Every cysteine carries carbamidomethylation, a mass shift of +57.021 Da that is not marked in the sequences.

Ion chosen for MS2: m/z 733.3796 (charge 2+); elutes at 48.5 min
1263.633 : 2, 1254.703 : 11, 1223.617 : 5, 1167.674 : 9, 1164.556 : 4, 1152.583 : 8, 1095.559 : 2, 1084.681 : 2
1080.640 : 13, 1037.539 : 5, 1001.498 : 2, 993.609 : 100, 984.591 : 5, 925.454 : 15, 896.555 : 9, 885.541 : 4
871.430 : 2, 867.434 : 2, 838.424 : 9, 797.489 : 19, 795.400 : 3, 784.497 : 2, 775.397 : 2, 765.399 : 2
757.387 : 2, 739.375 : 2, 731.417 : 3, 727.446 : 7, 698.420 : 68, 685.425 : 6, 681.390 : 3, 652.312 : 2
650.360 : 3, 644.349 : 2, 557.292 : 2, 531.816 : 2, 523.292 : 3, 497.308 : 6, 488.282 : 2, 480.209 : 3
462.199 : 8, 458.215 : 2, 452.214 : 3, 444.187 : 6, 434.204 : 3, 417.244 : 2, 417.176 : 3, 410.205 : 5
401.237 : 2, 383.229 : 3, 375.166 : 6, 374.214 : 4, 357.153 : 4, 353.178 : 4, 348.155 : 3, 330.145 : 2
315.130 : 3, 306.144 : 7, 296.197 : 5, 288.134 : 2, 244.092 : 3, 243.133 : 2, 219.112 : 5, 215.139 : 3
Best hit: ELAGGLSGMYIGAAR, fairly high
Molecular formula: C63H104N18O20S | Mass error: +3.5 ppm | Intensity explained: 14% | Cleavages seen: 7 of 14 | Taxon: Arabidopsis thaliana | Neutral mass: 1464.745 Da
Assigned peaks: 374.214 -> y4+, 650.360 -> y6+ +YI, 838.424 -> y8+ +GM, 925.454 -> y9+ +S, 1095.559 -> y11+ +GL, 1152.583 -> y12+ +G, 1223.617 -> y13+ +A, 243.133 -> b2+ +EL, 353.178 -> b4-H2O+, 410.205 -> b5-H2O+, 523.292 -> b6-H2O+, 215.139 -> a2+

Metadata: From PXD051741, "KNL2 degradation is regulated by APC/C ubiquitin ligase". The analysed material came from Arabidopsis thaliana. Sample conditions: extract: IgG bead affinity purification, in-gel tryptic digest. Proteolysis was carried out with trypsin. The experiment used maXis as its mass spectrometer.